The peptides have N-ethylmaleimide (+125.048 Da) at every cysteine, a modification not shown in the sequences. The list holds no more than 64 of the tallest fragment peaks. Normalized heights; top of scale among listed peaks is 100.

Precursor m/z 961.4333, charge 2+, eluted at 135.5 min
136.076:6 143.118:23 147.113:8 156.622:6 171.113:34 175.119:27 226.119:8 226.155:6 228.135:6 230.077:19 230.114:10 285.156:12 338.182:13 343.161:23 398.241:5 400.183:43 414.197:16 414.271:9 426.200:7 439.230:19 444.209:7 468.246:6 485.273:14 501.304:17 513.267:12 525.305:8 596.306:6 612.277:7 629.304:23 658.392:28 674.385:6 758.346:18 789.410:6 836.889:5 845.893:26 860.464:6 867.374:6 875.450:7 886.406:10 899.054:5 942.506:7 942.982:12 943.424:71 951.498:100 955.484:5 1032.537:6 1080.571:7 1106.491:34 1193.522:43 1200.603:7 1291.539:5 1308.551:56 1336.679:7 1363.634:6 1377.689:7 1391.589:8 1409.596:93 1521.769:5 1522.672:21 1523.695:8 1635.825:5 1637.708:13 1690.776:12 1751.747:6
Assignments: 175.119 y1; 338.182 y2; 439.230 y3; 629.304 y4; 758.346 y5; 886.406 y6; 943.424 y7; 1106.491 y8; 1193.522 y9; 1308.551 y10; 1409.596 y11; 1522.672 y12; 1637.708 y13; 1751.747 y14; 171.113 b2; 285.156 b3; 400.183 b4; 513.267 b5; 612.277 y4-NH3; 1391.589 y11-H2O; 867.374 y14-H2O^2; 596.306 b6-H2O; 143.118 a2; 485.273 a5; 230.077 internal-ND; 343.161 internal-NDL; 444.209 internal-NDLT; 136.076 imm(Y)
Best match: AVNDLTDSYGQEW[Trp->Kynurenin]TYR
Reliability: 0.90
Mods: oxidation to kynurenine on W13
Precursor mass error: +1.6 ppm
Backbone bonds with an ion: 14 of 15
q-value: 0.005
Neutral mass: 1920.852 Da
Order not fixed by the main ion series: A1-V2

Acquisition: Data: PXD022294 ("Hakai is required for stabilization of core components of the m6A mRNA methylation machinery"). The sample originates from Drosophila melanogaster. Recorded for this sample: strain: S2R+; material: cells; genotype: control knockdown (lacZ dsRNA). The digest was prepared with trypsin. These are HCD spectra acquired on Q Exactive Plus.